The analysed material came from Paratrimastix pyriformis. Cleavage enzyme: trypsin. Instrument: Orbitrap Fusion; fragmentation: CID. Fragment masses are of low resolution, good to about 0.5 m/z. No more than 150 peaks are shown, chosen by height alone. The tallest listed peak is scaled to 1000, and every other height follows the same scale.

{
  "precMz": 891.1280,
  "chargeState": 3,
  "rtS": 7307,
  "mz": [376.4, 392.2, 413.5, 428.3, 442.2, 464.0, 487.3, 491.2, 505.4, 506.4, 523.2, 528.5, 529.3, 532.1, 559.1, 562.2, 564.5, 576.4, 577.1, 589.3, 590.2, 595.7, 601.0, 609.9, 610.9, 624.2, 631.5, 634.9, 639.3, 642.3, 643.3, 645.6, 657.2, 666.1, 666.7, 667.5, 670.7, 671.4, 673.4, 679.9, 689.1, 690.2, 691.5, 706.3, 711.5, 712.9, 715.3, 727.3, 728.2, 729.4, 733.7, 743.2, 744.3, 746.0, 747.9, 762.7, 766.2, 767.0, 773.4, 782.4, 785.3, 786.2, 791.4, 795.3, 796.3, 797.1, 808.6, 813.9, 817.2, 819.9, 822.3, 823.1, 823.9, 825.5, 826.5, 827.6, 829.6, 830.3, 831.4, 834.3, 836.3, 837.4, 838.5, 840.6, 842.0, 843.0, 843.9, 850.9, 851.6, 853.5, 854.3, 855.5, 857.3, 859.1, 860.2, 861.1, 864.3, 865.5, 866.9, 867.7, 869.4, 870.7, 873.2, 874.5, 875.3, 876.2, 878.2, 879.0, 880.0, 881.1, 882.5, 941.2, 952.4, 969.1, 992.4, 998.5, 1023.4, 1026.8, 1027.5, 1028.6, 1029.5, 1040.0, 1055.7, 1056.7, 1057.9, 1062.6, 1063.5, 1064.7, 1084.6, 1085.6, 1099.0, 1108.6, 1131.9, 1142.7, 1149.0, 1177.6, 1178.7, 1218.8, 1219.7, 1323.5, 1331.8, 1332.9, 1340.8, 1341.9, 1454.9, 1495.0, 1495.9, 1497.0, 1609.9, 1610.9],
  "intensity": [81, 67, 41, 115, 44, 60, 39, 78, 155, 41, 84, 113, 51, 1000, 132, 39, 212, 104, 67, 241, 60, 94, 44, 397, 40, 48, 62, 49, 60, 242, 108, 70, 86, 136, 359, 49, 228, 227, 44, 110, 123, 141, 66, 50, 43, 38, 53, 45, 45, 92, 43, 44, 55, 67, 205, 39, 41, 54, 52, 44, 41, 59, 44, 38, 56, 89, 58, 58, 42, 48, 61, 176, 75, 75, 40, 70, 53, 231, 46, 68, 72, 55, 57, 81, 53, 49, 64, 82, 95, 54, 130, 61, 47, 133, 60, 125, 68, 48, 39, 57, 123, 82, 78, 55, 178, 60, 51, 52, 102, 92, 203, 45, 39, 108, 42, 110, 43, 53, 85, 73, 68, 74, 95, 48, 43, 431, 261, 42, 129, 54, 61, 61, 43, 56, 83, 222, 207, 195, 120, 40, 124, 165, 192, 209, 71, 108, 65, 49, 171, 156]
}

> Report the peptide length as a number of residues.
It contains 21 residues.

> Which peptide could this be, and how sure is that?
  (tmt)-VVTISGPDGYIYDPAGM(ox)NAEK(tmt) | confident, 99%

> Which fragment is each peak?
532.1: y8(2+), 1062.6: y8, 609.9: b10(2+), 666.7: b11(2+), 1063.5: y8 M+1, 642.3: b4, 589.3: y9(2+), 1177.6: y9, 1178.7: y9 M+1, 747.9: b12(2+), 1218.8: b10, 1340.8: y10, 1609.9: b13, 1610.9: b13 M+1, 505.4: y2, 690.2: y4, 854.3: b14(2+), 1331.8: b11, 1219.7: b10 M+1, 428.3: b2, 998.5: b8, 1495.0: b12, 643.3: b4 M+1, 576.4: y3, 1055.7: b9, 729.4: b5, 1149.0: b20(2+), 376.4: y1, 1495.9: b12 M+1, 1056.7: b9 M+1, 506.4: y2 M+1

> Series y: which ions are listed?
y1, y2, y3, y4, y8, y9 and y10.

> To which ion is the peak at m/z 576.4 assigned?
The peak at m/z 576.4 comes from y3, that is, the last 3 residues (AEK), charge 1+.

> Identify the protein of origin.
Glutamate dehydrogenase (PAPYR_6291, A0ABQ8UHX7), residues 256 to 276.

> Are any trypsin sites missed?
None present.